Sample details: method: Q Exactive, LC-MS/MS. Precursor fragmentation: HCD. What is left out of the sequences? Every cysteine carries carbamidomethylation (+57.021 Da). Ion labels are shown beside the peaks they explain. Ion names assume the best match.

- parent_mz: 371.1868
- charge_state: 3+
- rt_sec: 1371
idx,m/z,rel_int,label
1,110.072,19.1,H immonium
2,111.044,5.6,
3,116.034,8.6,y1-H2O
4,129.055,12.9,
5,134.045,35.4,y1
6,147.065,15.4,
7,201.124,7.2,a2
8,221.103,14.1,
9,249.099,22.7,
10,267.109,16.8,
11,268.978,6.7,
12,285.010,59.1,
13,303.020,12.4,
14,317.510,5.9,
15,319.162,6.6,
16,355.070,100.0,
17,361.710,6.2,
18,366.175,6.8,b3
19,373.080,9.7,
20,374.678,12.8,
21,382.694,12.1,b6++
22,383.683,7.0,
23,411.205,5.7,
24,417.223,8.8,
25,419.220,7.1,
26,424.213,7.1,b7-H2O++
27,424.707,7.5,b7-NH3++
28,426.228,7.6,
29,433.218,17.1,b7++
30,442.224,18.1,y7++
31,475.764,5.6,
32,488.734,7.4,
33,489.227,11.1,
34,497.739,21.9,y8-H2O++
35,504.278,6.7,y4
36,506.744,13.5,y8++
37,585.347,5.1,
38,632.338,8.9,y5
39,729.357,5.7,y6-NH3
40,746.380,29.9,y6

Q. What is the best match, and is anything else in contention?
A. {"VEHNQRTLD": "99%"}